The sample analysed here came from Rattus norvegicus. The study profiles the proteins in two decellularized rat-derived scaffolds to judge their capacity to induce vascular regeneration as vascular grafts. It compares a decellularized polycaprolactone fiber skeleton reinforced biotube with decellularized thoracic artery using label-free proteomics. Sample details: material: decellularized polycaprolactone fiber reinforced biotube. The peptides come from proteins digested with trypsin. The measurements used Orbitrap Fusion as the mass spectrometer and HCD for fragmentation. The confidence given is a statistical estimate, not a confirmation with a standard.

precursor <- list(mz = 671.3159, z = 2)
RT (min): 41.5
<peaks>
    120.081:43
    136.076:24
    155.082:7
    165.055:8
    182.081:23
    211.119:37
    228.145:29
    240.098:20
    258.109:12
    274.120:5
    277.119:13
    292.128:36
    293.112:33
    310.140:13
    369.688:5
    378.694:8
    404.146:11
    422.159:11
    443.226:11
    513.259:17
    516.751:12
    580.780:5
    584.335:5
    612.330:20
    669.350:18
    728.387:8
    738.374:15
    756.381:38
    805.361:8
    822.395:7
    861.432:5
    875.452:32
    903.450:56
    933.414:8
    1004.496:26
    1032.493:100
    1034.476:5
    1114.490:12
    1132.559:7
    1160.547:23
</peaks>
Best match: ARPGMVGSFEQY
Probability: 0.99
Modified residues: none; Molecular formula: C59H88N16O18S; Explained intensity: 92%; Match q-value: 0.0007; Neutral mass: 1340.617 Da; Specificity: one end was not made by the enzyme; Residues whose order the peaks leave open: A1-R2, P3-M5
Annotation: 120.081 F immonium; 136.076 Y immonium; 155.082 internal PG; 182.081 y1+; 211.119 b2-NH3+; 228.145 b2+; 240.098 internal EQ-H2O; 258.109 internal EQ; 277.119 internal FE; 292.128 y2-H2O+; 293.112 y2-NH3+; 310.140 y2+; 369.688 b8-H2O++; 378.694 b8++; 422.159 y3-NH3+; 443.226 b9-H2O++; 513.259 b5+; 516.751 b10++; 580.780 b11++; 584.335 a6+; 612.330 b6+; 669.350 b7+; 728.387 a8+; 738.374 b8-H2O+; 756.381 b8+; 875.452 a9+; 903.450 b9+; 1004.496 a10+; 1032.493 b10+; 1114.490 y10+; 1132.559 a11+; 1160.547 b11+